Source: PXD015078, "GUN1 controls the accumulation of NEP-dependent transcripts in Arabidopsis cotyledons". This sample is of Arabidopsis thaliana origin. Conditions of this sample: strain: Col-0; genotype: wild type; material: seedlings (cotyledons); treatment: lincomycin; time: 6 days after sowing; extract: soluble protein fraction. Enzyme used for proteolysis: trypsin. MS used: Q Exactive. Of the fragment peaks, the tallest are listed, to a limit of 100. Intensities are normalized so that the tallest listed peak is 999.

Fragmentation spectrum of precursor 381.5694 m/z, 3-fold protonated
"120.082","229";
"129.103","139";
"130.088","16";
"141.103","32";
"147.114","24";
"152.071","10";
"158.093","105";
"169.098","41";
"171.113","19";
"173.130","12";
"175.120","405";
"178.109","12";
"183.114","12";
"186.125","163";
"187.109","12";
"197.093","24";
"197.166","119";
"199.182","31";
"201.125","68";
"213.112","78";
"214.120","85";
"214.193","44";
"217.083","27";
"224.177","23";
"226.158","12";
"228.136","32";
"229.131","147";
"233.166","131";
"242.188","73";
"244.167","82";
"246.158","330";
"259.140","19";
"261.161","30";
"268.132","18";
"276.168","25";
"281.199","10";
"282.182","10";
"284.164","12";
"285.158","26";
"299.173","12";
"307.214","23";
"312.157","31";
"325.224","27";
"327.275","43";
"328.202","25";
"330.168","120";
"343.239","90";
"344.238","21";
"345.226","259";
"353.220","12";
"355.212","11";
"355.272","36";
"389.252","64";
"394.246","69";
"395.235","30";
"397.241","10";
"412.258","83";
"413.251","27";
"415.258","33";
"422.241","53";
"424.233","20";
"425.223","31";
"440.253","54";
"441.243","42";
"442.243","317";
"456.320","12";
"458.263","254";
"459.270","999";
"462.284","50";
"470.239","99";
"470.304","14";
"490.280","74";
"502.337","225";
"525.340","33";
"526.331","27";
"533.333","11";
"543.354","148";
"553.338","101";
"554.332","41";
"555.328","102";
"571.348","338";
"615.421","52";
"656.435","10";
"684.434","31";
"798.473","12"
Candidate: KLTDLLNVAR
Certainty: firm, 99%
Molecular formula: C50H91N15O15; Mass error: +3.9 ppm; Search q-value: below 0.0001
Assigned peaks:
  158.093 y1-NH3
  171.113 int. VA
  175.120 y1
  186.125 int. NV-CO
  214.120 int. NV
  214.193 a2
  217.083 int. TD
  224.177 b2-H2O
  228.136 int. LN
  229.131 y2-NH3
  242.188 b2
  246.158 y2
  285.158 int. NVA
  312.157 int. LTD-H2O
  325.224 b3-H2O
  328.202 y3-NH3
  330.168 int. LTD
  343.239 b3
  345.226 y3
  440.253 b4-H2O
  442.243 y4-NH3
  458.263 b4
  459.270 y4
  543.354 a5
  553.338 b5-H2O
  555.328 y5-NH3
  571.348 b5
  656.435 a6
  684.434 b6
  798.473 b7